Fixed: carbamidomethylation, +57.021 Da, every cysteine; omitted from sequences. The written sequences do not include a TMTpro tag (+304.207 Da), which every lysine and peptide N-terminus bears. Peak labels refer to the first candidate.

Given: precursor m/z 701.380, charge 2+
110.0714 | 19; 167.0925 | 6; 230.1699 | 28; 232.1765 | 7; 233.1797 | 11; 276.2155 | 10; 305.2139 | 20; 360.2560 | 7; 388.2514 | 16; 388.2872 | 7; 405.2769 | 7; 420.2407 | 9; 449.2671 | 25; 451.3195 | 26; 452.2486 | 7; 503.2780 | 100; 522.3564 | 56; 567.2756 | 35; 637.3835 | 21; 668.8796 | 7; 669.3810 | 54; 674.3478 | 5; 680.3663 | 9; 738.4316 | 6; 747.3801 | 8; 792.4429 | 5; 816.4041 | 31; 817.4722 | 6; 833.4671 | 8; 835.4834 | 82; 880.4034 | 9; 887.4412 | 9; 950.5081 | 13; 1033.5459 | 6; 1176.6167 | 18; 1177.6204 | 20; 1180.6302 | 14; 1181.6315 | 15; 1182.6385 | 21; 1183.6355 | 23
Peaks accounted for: 305.21: cleaved tag, 451.32: y_1+, 452.25: b_1+, 503.28: b_2-CH4SO+, 522.36: y_2+, 567.28: b_2+, 637.38: y_3+, 669.38: p-CH4SO++, 738.43: y_4+, 816.40: b_5-CH4SO+, 817.47: y_5-H2O+, 835.48: y_5+, 880.40: b_5+, 887.44: b_6-CH4SO+, 950.51: y_6+
Putative peptide: M(ox)DPTDAK, probability 99%
Modifications: oxidation on M1; Theoretical neutral mass: 1400.7467 Da; Share of listed intensity explained: 60%; Bond coverage: 6 of 6; Taxon: Homo sapiens; Stretches of unproven order: none

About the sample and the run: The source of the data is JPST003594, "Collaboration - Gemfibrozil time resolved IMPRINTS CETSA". Organism of origin: Homo sapiens. Digestion: trypsin. Fragmentation: HCD; instrument: Q Exactive.